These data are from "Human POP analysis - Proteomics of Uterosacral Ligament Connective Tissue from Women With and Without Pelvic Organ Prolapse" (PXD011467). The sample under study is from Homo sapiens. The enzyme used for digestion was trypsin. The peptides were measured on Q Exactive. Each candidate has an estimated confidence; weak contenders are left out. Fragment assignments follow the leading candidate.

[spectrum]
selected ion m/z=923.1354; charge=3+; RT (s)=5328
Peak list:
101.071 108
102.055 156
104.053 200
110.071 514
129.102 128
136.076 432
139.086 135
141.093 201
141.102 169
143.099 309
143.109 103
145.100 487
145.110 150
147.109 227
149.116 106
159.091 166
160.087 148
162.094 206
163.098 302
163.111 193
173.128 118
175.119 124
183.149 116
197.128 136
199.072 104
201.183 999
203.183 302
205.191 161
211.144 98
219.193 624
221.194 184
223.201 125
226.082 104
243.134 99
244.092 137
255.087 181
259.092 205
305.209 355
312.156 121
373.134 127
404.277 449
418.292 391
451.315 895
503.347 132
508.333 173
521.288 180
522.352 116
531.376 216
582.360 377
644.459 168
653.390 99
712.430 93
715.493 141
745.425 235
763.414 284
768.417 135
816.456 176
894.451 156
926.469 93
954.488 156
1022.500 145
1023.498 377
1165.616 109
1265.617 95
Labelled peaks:
451.32	y_1 +K[+304.2054]
582.36	y_2 +M
653.39	y_3 +A
768.42	y_4 +D
954.49	y_5 +W
418.29	b_1 +[+304.2054]-L
531.38	b_2 +L
644.46	b_3 +L
715.49	b_4 +A
1165.62	b_8
104.05	Imm-M
136.08	Imm-Y
159.09	Imm-W
305.21	intact tag
Rank 1: [+304.2054]-LLLAGYDDFNC[+57.0215]NIWDAMK[+304.2054]
Probability: 0.99
Modifications: an iTRAQ 8-plex tag on the N-terminus, carbamidomethylation on C11 and an iTRAQ 8-plex tag on K18 | Chemical formula: C111[13C]14H191N29[15N]2O35S2 | Calculated monoisotopic mass: 2766.3971 Da | Precursor error: -4.6 ppm | Matched intensity: 27% | Backbone bonds with an ion: 10 of 17 | Measured neutral mass: 2766.384 Da